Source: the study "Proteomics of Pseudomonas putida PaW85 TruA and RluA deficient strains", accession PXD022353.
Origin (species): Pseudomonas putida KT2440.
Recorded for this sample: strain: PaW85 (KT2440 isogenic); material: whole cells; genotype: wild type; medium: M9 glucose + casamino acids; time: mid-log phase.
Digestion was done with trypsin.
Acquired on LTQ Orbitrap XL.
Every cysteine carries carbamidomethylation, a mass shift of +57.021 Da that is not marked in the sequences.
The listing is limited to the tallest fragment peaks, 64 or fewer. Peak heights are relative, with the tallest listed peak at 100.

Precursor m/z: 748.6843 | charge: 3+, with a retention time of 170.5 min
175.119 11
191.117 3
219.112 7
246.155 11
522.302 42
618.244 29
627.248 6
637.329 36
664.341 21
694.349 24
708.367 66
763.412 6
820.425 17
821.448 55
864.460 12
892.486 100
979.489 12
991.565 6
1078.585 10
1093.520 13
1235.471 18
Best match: FASTQDDSGEQSVALADYLAR
Posterior probability: 99%
Mods: none | Formula: C95H146N26O37 | Calculated monoisotopic mass: 2243.0342 Da | Precursor error: -1.4 ppm | Bonds covered: 10 of 20 | Protein: Chaperone protein HtpG (htpG, Q88FB9) | Location: 408-428 | Order taken from the database: F1-A2, S3-Q11, Y18-L19
Explained peaks: 175.119 y1 +R; 246.155 y2 +A; 522.302 y4 +YL; 637.329 y5 +D; 708.367 y6 +A; 821.448 y7 +L; 892.486 y8 +A; 991.565 y9 +V; 1078.585 y10 +S; 219.112 b2 +FA; 1235.471 b12-18; 191.117 a2